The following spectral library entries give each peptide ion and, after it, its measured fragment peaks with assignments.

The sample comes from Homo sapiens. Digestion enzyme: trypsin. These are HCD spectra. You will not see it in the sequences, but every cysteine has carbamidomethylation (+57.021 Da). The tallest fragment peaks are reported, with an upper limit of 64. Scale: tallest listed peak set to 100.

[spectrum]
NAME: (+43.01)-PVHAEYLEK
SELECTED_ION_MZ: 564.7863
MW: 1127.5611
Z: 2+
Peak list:
[120.081 35.7]
[129.102 45.2] [y1-H2O+]
[130.086 29.5] [y1-NH3+]
[136.075 15.1] [imm(Y)]
[141.065 56.9] [b1+]
[147.112 38.9] [y1+]
[165.102 13.7]
[169.133 21.3]
[175.118 12.5]
[191.084 16.3]
[197.128 8.9]
[207.112 16.3]
[209.103 16.5] [internal HA]
[212.138 11.4] [a2+]
[213.086 10.2]
[215.138 7.4]
[219.079 13.2]
[237.134 7.2] [internal VH]
[240.133 20.1] [b2+]
[258.144 38.1] [y2-H2O+]
[270.107 18.8]
[276.132 10.1]
[276.154 25.0] [y2+]
[288.202 20.5]
[320.134 8.1] [internal HAE-H2O]
[334.186 12.9]
[338.145 10.8] [internal HAE]
[349.197 9.4] [a3+]
[364.148 13.5] [internal AEY]
[377.191 26.9] [b3+]
[389.238 9.9] [y3+]
[391.233 8.5]
[445.223 100.0] [y7++]
[448.229 16.7] [b4+]
[494.757 12.2] [y8++]
[499.749 15.1]
[501.207 17.8] [internal HAEY]
[534.269 14.0]
[543.285 38.2]
[552.303 19.5] [y4+]
[577.270 32.2] [b5+]
[580.308 15.5]
[606.271 16.3]
[614.290 18.9]
[630.322 7.1]
[681.342 20.7] [y5+]
[693.393 7.3]
[697.327 14.5]
[705.339 7.0]
[725.363 10.4]
[740.333 33.5] [b6+]
[743.327 19.7]
[752.380 63.9] [y6+]
[760.397 21.9]
[780.423 24.9]
[788.401 10.7]
[810.412 9.1]
[852.405 16.4]
[853.413 20.8] [b7+]
[889.438 66.6] [y7+]
[909.464 17.0]
[980.500 6.8]
[988.506 10.7] [y8+]
[990.489 10.4]
Assignment confidence: 99%

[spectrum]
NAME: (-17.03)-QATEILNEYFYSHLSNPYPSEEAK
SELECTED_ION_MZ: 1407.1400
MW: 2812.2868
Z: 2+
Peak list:
[120.081 15.0] [imm(F)]
[129.102 18.1] [y1-H2O+]
[130.086 5.8] [y1-NH3+]
[136.076 9.4] [imm(Y)]
[147.113 15.4] [y1+]
[175.119 17.0]
[183.149 5.1]
[185.092 5.3] [internal PS]
[213.087 5.2] [internal TE-H2O]
[218.150 10.5] [y2+]
[228.134 5.3] [internal LN]
[231.098 9.5] [internal TE]
[242.150 4.7]
[251.149 4.5] [internal HL]
[266.113 5.0] [b3-H2O+]
[284.125 10.9] [b3+]
[329.181 9.7] [y3-H2O+]
[395.155 38.4] [b4-H2O+]
[413.166 48.9] [b4+]
[443.177 11.1] [internal PSEE]
[498.253 16.0] [a5+]
[508.242 5.5] [b5-H2O+]
[514.216 11.1] [internal PSEEA]
[526.251 46.6] [b5+]
[553.299 5.0]
[639.337 24.5] [b6+]
[642.312 5.8] [y6-H2O+]
[660.319 100.0] [y6+]
[823.377 9.7] [y7+]
[882.421 49.7] [b8+]
[896.441 10.6]
[908.434 10.9]
[920.436 51.9] [y8+]
[1031.493 5.2]
[1034.470 16.6] [y9+]
[1090.498 9.5]
[1121.513 22.0] [y10+]
[1122.532 8.9]
[1144.542 5.7] [y19++]
[1206.588 4.6]
[1234.589 13.7] [y11+]
[1301.644 5.1]
[1355.652 5.5]
[1371.646 17.6] [y12+]
[1372.627 5.2]
[1398.154 11.9] [precursor-H2O++]
[1399.175 9.4]
[1458.694 16.1] [y13+]
[1459.678 5.8]
[1479.870 5.1]
[1536.831 4.5]
[1561.719 4.8] [b13-H2O+]
[1621.759 12.2] [y14+]
[1693.785 5.3]
[1713.278 4.9]
[1768.818 14.3] [y15+]
[1779.837 5.3] [b15+]
[1886.923 5.2]
[1893.858 13.4] [b16+]
[1895.916 4.7]
[2153.962 13.0] [b18+]
[2154.995 9.9]
[2174.962 10.1] [y18+]
[2288.069 4.9] [y19+]
Assignment confidence: 99%

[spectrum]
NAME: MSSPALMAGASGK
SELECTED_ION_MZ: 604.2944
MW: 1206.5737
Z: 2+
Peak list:
[84.045 20.1]
[84.081 57.4] [imm(K-NH3)]
[86.097 57.7] [imm(L/I)]
[91.742 7.4]
[101.071 14.6] [internal AG-CO]
[102.055 13.9]
[104.053 51.6] [imm(M)]
[110.071 50.3]
[115.087 5.0]
[116.071 4.9]
[120.081 38.8]
[129.066 5.7] [internal AG]
[129.102 100.0] [y1-H2O+]
[130.086 16.5] [y1-NH3+]
[136.076 43.0]
[141.102 21.8] [internal PA-CO]
[143.081 5.8]
[146.063 15.8]
[147.112 28.7] [y1+]
[157.097 12.9] [internal SP-CO]
[169.097 36.1] [internal PA]
[171.076 6.0]
[175.119 29.2]
[185.092 14.6] [internal SP]
[185.165 5.4]
[191.084 11.9] [a2+]
[199.108 5.3]
[201.069 17.4] [b2-H2O+]
[204.134 5.4] [y2+]
[216.098 9.7] [internal GAS]
[218.151 11.0]
[219.079 10.7] [b2+]
[226.116 8.3]
[227.102 6.0]
[234.123 9.8]
[237.122 4.9] [y6-NH3++]
[238.117 29.5] [internal SPA-H2O]
[244.093 6.2]
[256.129 20.4] [internal SPA]
[272.171 11.9]
[282.181 15.1] [internal PAL]
[288.100 23.6] [b3-H2O+]
[291.166 12.9] [y3+]
[294.181 5.8]
[306.111 4.9] [b3+]
[351.689 7.8]
[365.082 11.4]
[409.208 5.8]
[419.226 28.0] [y5+]
[430.229 11.1]
[451.740 34.3] [y10++]
[490.261 40.8] [y6+]
[505.189 5.4]
[549.279 6.2]
[587.241 17.3]
[621.302 45.0] [y7+]
[734.385 49.3] [y8+]
[805.429 23.6] [y9+]
[806.421 6.1]
[815.390 5.0]
[902.480 29.4] [y10+]
[903.472 13.7]
[989.510 10.3] [y11+]
[1076.541 5.6] [y12+]
Assignment confidence: 99%

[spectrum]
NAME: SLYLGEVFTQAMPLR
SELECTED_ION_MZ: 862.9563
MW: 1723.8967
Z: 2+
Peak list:
[120.081 62.5] [imm(F)]
[129.103 31.6]
[136.076 100.0] [imm(Y)]
[147.113 6.9]
[155.081 5.7]
[159.076 8.7]
[173.129 24.1] [a2+]
[175.119 28.6] [y1+]
[183.114 7.4] [b2-H2O+]
[183.149 9.1] [internal PL-CO]
[197.129 5.4]
[201.124 42.3] [b2+]
[211.143 7.2] [internal PL]
[226.118 5.2]
[228.097 22.7]
[229.118 7.5] [internal EV]
[240.135 9.3]
[242.114 6.9]
[246.108 7.1]
[249.159 10.3]
[272.171 29.0]
[276.086 5.5]
[284.123 6.2]
[288.134 7.4]
[288.204 5.6] [y2+]
[293.111 5.4]
[299.135 11.8]
[364.186 28.5] [b3+]
[368.156 22.3]
[368.228 9.5] [y3-NH3+]
[385.255 24.6] [y3+]
[396.188 23.5]
[435.235 9.1]
[445.216 5.4]
[457.242 6.6]
[467.225 37.8]
[516.296 6.6] [y4+]
[645.324 6.5] [b6-H2O+]
[655.316 7.8]
[662.328 52.0]
[677.368 6.7]
[677.484 6.2]
[715.389 7.4] [y6+]
[800.450 7.0]
[810.391 11.4]
[816.446 22.7] [y7+]
[821.349 7.6]
[878.390 6.7]
[923.481 30.7]
[963.504 47.5] [y8+]
[984.525 6.6]
[1013.481 9.4]
[1036.567 9.4]
[1062.589 36.8] [y9+]
[1122.549 28.7]
[1123.579 57.2]
[1191.616 12.0] [y10+]
[1221.613 28.4]
[1222.654 60.3]
[1248.639 52.7] [y11+]
[1321.719 20.7]
[1361.703 12.6]
[1363.704 8.6]
[1408.753 11.9]
Assignment confidence: 99%